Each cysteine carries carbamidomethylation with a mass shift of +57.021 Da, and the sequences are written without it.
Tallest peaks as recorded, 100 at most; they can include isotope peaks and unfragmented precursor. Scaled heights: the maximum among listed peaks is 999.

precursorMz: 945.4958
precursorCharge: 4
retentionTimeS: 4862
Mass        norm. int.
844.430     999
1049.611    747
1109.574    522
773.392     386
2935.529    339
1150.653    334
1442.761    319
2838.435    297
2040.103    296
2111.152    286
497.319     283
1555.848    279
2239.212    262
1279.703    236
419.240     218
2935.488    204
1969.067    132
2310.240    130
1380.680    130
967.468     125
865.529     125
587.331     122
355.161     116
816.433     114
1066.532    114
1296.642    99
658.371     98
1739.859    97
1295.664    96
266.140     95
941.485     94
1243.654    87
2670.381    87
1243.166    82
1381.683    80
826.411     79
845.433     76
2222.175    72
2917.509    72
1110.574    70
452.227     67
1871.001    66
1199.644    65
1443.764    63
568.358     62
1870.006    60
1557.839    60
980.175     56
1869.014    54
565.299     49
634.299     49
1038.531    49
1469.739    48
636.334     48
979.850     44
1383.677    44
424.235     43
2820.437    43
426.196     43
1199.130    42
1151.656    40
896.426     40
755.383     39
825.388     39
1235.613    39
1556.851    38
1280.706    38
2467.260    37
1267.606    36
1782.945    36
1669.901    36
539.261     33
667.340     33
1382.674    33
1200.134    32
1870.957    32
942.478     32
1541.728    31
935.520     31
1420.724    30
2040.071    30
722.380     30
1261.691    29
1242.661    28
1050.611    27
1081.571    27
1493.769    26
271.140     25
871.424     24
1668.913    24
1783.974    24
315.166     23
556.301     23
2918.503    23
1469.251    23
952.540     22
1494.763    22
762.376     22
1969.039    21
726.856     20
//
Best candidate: HAPLPAADAPPAWSSAQAAVSNILYETPSPSLAPPKR (confident)
Modified residues: none
Molecular formula: C171H264N46O51
Backbone bonds with an ion: 26 of 36
What each peak is: 271.140 AQA internal, 315.166 SNI internal, 355.161 PAAD internal, 419.240 b4, 426.196 PAADA internal, 452.227 PPAW internal, 497.319 y4, 539.261 PPAWS internal, 565.299 PLPAAD internal, 568.358 y5, 587.331 b6, 658.371 b7, 755.383 b8-H2O, 773.392 b8, 816.433 a9, 826.411 b9-H2O, 844.430 b9, 845.433 b9 M+1, 865.529 y8, 935.520 y17²⁺, 941.485 b10, 1038.531 b11, 1049.611 y10, 1050.611 y10 M+1, 1081.571 a12, 1109.574 b12, 1110.574 b12 M+1, 1150.653 y11, 1151.656 y11 M+1, 1199.130 y23²⁺, 1242.661 y24²⁺, 1243.166 y24²⁺ M+1, 1261.691 y12-H2O, 1279.703 y12, 1280.706 y12 M+1, 1295.664 b13, 1442.761 y13, 1443.764 y13 M+1, 1469.739 b15, 1555.848 y14, 1556.851 y14 M+1, 1668.913 y15, 1739.859 b18, 1782.945 y16, 1969.067 y18, 2040.103 y19, 2111.152 y20, 2222.175 y21-NH3, 2239.212 y21, 2310.240 y22, 2467.260 y24-NH3, 2670.381 y25, 2820.437 y27-H2O, 2838.435 y27, 2917.509 y28-H2O, 2918.503 y28-H2O M+1, 2935.529 y28

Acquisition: Sample organism: Sordaria macrospora. Conditions of this sample: strain: R19027 (wild type); genotype: wild type; genome: PRJNA391581; material: mycelium; time: 7 days; medium: BMM liquid medium; method: trypsin digestion, pH 8. The enzyme used for digestion was trypsin.